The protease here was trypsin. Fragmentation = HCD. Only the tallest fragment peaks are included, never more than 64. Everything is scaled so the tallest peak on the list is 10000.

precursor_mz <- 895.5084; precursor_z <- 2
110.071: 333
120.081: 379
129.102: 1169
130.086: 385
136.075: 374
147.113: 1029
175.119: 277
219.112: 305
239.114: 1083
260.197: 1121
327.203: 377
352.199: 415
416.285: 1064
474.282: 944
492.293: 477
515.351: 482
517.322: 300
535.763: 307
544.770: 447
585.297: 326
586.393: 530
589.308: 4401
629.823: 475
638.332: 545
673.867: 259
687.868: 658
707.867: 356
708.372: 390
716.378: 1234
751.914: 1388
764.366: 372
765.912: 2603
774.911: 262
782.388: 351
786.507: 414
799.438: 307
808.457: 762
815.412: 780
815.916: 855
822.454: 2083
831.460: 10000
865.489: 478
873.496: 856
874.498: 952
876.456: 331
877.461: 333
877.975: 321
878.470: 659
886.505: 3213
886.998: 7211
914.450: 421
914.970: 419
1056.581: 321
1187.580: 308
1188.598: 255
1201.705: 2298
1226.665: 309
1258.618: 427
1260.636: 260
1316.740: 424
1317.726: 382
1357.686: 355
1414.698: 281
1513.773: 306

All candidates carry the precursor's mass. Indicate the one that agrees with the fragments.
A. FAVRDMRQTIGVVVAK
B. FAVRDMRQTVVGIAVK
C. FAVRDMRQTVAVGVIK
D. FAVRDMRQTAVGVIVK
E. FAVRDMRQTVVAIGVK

The answer is FAVRDMRQTVAVGVIK, option C. Matched b and y fragment ions: 13 for A, 10 for B, 17 for C, 12 for D and 12 for E.

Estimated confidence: very strong
Fragment ions: 120.081 -> imm. F, 129.102 -> y1-H2O, 130.086 -> y1-NH3, 147.113 -> y1, 219.112 -> b2, 260.197 -> y2, 327.203 -> int(VAVG), 416.285 -> y4, 474.282 -> b4, 515.351 -> y5, 544.770 -> b9-NH3^2+, 586.393 -> y6, 589.308 -> b5, 629.823 -> b11-NH3^2+, 638.332 -> b11^2+, 687.868 -> b12^2+, 707.867 -> b13-NH3^2+, 708.372 -> b13-NH3^2+ iso1, 716.378 -> b13^2+, 765.912 -> b14^2+, 786.507 -> y8, 822.454 -> b15^2+, 876.456 -> b7, 877.461 -> b7 iso1, 886.505 -> prec-H2O^2+, 886.998 -> prec-NH3^2+, 1201.705 -> y11, 1316.740 -> y12